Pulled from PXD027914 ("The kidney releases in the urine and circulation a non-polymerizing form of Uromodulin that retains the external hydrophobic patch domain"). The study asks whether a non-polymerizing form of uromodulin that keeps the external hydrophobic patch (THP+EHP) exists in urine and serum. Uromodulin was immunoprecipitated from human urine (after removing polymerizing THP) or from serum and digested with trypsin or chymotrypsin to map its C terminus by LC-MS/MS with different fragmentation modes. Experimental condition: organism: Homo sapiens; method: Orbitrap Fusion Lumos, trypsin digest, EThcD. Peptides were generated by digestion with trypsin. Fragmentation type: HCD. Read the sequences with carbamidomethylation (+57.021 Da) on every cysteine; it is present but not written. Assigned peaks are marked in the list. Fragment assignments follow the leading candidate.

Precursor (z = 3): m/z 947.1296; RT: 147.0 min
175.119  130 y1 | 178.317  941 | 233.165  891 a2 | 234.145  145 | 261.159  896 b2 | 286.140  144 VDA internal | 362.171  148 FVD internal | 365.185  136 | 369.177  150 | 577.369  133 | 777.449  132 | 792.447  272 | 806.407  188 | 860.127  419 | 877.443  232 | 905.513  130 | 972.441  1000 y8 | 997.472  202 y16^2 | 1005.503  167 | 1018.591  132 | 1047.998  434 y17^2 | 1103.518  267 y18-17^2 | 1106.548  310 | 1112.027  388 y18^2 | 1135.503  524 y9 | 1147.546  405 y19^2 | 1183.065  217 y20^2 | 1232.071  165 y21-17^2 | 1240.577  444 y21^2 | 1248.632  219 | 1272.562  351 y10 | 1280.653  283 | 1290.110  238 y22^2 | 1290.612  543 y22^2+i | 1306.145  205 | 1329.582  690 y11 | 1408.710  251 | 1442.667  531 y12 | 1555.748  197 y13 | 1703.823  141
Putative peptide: LFVDAAQTYQFIIGHYPSSEYAYR
Posterior probability: 99%
Chemical formula: C134H187N31O38
Calculated mass: 2838.3653 Da
Bond coverage: 14 of 23
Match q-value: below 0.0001
Observed mass: 2838.367 Da
Order not shown by the fragments: L1-F2, Y9-F11, P17-Y23